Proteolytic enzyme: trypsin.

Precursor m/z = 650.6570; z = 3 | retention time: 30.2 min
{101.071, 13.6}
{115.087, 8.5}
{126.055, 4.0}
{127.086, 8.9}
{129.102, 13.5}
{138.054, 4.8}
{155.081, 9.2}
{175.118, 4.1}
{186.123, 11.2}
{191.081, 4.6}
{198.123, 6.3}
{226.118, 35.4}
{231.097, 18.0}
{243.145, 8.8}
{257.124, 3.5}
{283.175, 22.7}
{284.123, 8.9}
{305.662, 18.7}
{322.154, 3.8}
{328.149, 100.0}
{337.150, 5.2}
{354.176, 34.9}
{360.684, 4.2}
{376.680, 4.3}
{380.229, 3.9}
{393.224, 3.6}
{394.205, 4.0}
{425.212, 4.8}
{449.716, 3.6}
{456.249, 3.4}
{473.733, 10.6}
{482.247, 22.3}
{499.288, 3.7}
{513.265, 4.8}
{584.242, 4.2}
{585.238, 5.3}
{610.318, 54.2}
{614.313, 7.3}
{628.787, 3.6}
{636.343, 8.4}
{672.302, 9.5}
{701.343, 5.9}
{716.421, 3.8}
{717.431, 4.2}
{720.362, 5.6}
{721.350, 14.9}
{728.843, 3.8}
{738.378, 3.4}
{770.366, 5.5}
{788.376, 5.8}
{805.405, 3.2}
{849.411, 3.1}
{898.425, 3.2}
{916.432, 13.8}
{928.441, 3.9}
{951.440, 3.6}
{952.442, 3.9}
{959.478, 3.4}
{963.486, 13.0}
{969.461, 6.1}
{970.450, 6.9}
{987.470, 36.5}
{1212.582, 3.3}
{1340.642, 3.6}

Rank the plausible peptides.
KQELDSSQAPQQPGKPPD
Reliability: 0.99

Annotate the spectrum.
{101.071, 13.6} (imm(Q))
{115.087, 8.5} (?)
{126.055, 4.0} (?)
{127.086, 8.9} (internal PG-CO)
{129.102, 13.5} (?)
{138.054, 4.8} (?)
{155.081, 9.2} (internal PG)
{175.118, 4.1} (?)
{186.123, 11.2} (internal GK)
{191.081, 4.6} (?)
{198.123, 6.3} (internal PQ-CO)
{226.118, 35.4} (internal PQ)
{231.097, 18.0} (y2)
{243.145, 8.8} (?)
{257.124, 3.5} (internal QQ)
{283.175, 22.7} (internal PGK)
{284.123, 8.9} (?)
{305.662, 18.7} (y6++)
{322.154, 3.8} (?)
{328.149, 100.0} (y3)
{337.150, 5.2} (?)
{354.176, 34.9} (internal PQQ)
{360.684, 4.2} (y7-H2O++)
{376.680, 4.3} (?)
{380.229, 3.9} (internal PGKP)
{393.224, 3.6} (?)
{394.205, 4.0} (?)
{425.212, 4.8} (internal QAPQ)
{449.716, 3.6} (b8-H2O++)
{456.249, 3.4} (y4)
{473.733, 10.6} (y9-NH3++)
{482.247, 22.3} (y9++)
{499.288, 3.7} (b4)
{513.265, 4.8} (y5)
{584.242, 4.2} (?)
{585.238, 5.3} (?)
{610.318, 54.2} (y6)
{614.313, 7.3} (b5)
{628.787, 3.6} (?)
{636.343, 8.4} (internal PQQPGK)
{672.302, 9.5} (?)
{701.343, 5.9} (b6)
{716.421, 3.8} (?)
{717.431, 4.2} (?)
{720.362, 5.6} (y7-H2O)
{721.350, 14.9} (y7-NH3)
{728.843, 3.8} (?)
{738.378, 3.4} (y7)
{770.366, 5.5} (b7-H2O)
{788.376, 5.8} (b7)
{805.405, 3.2} (?)
{849.411, 3.1} (y8-NH3)
{898.425, 3.2} (b8-H2O)
{916.432, 13.8} (b8)
{928.441, 3.9} (?)
{951.440, 3.6} (?)
{952.442, 3.9} (?)
{959.478, 3.4} (a9)
{963.486, 13.0} (y9)
{969.461, 6.1} (b9-H2O)
{970.450, 6.9} (b9-NH3)
{987.470, 36.5} (b9)
{1212.582, 3.3} (b11)
{1340.642, 3.6} (b12)

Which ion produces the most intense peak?
Assignment for m/z 328.149: y3, i.e. the last 3 residues (PPD), charge 1+.

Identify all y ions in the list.
y2, y3, y4, y5, y6, y7 and y9.

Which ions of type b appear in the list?
b4, b5, b6, b7, b8, b9, b11 and b12.

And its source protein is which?
Protein piccolo (Pclo, Q9QYX7, Mus musculus), residues 81 to 98; the same sequence is also encoded elsewhere (other genes: 1).